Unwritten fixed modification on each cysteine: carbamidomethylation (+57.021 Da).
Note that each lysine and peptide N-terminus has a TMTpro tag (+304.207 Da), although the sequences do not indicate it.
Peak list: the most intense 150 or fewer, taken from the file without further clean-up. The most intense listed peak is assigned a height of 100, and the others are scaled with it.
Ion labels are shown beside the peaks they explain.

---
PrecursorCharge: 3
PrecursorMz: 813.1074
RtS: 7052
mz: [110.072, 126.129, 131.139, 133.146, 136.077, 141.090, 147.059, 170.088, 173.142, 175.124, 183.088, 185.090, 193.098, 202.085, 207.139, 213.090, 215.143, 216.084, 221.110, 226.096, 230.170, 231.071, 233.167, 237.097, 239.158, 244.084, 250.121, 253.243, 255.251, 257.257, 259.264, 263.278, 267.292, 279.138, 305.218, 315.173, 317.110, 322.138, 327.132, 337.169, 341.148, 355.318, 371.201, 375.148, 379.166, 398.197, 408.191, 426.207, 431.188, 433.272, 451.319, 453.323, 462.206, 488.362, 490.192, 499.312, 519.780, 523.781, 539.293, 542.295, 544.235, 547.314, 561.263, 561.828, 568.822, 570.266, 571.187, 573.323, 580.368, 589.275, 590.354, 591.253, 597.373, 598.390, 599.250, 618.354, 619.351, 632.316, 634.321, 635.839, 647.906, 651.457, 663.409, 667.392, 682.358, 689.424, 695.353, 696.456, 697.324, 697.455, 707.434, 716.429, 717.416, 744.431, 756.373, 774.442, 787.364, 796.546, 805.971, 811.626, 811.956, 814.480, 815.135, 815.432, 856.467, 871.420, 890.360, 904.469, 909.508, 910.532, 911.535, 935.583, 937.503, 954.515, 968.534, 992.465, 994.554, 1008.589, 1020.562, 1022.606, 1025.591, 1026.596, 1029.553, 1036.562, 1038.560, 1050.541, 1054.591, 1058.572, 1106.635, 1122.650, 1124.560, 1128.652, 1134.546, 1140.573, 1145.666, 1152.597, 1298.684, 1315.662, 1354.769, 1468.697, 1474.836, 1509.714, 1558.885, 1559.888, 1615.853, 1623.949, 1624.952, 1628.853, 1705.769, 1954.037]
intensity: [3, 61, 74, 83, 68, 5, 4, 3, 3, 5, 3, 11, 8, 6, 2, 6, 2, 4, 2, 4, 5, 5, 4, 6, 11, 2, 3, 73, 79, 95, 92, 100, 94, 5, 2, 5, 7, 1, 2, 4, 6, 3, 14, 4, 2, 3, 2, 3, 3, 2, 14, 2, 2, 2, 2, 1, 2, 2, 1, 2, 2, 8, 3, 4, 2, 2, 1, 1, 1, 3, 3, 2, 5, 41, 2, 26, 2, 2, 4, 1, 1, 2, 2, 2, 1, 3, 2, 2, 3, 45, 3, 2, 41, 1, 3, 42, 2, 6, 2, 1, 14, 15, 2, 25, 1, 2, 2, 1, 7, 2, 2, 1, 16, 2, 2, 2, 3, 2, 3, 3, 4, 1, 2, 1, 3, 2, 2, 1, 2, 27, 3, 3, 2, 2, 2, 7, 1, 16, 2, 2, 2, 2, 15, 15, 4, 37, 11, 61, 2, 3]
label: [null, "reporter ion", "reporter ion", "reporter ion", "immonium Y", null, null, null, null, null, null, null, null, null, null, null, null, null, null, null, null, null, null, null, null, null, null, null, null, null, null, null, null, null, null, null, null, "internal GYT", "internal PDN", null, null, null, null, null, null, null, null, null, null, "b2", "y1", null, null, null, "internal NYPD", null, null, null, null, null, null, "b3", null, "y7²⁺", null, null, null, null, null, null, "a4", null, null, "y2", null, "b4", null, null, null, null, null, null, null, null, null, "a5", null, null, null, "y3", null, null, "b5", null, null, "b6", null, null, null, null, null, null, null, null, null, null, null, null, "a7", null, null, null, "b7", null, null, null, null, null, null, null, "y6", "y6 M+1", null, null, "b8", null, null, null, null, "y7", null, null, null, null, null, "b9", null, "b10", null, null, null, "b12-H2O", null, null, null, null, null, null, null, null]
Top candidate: GANAVGYTNYPDNVVFK - firm
Formula: C99[13C]14H171N23[15N]4O32 | Theoretical neutral mass: 2436.2935 Da | Share of listed intensity explained: 37% | Bonds covered: 13 of 16 | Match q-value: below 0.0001 | Protein match: Pyruvate carboxylase (Pc, A0A8C2LM04) | Protein positions: 646-662 | Measured neutral mass: 2436.300 Da

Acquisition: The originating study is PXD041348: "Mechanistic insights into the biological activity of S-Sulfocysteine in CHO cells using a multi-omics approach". In terms of species, the sample is from Cricetulus griseus. Sample details: run type: fraction series; strain: CHO-K1 GS; material: cells; extract: tryptic peptides, high pH reversed-phase fraction; fraction: fraction 3. The protein sample was treated with trypsin for digestion. Instrument | timsTOF Pro.